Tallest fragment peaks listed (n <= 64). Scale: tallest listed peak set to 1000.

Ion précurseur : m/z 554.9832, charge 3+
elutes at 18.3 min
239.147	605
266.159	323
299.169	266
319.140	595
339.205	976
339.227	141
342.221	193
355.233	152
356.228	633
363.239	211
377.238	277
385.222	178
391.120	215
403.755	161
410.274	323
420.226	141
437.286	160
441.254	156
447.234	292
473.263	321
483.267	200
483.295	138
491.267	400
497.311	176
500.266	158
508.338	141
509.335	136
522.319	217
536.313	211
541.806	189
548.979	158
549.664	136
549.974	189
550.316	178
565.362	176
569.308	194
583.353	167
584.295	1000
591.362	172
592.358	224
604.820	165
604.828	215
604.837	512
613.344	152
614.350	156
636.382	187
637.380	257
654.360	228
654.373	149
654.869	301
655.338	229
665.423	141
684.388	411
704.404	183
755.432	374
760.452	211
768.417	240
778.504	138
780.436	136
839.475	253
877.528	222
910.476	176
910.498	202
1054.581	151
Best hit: QKVVAGVAAALAHKYH
Confidence in the match: high
Chemical formula: C76H123N23O19 | Explained intensity: 47% | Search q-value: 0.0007 | Source protein: Beta-globin (Hbb-bs, A8DUK4) | Protein positions: 132-147 | Taxon: Mus musculus | Residues the ladder does not order: Q1-V3, Y15-H16
Assignments: b2-H2O at 239.147 | internal HK at 266.159 | internal AGVA at 299.169 | y2 at 319.140 | b3-NH3 at 339.205 | b3 at 356.228 | b8^2 at 377.238 | b9-H2O^2 at 403.755 | y7^2 at 420.226 | b4-H2O at 437.286 | y3 at 447.234 | y9^2 at 491.267 | p-H2O^3 at 548.979 | y11^2 at 569.308 | b6 at 583.353 | y4 at 584.295 | y12^2 at 604.828 | y13^2 at 654.360 | y5 at 655.338 | y6 at 768.417 | b10-H2O at 877.528 | y8 at 910.498

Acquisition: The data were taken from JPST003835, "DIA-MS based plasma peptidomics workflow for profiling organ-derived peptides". Source species: Mus musculus. Recorded for this sample: material: plasma; extract: endogenous peptide extract. Digestion protocol: none (no protease). The mass spectrometer was timsTOF HT.